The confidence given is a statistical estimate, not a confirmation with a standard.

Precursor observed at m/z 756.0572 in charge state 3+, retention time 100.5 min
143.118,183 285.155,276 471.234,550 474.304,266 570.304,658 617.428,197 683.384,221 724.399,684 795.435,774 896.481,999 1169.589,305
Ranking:
1. [Carbamidomethyl]-LNWVIVEGEC[Carbamidomethyl]LTASYVVTR: more likely than not, 75%
Interpreted peaks: 474.304 [y4]; 724.399 [y6 +SY]; 795.435 [y7 +A]; 896.481 [y8 +T]; 1169.589 [y10 +C[Carbamidomethyl]L]; 285.155 [b2 +[Carbamidomethyl]-LN]; 471.234 [b3 +W]; 570.304 [b4 +V]; 683.384 [b5 +I]; 143.118 [a1]

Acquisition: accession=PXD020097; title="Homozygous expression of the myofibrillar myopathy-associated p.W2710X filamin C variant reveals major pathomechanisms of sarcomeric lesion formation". Organism of origin: Mus musculus. Conditions of this sample: material: soleus muscle fiber sarcoplasm, laser-microdissected; extract: tryptic digest. Digestion of the proteins employed trypsin. Instrument of acquisition: Q Exactive.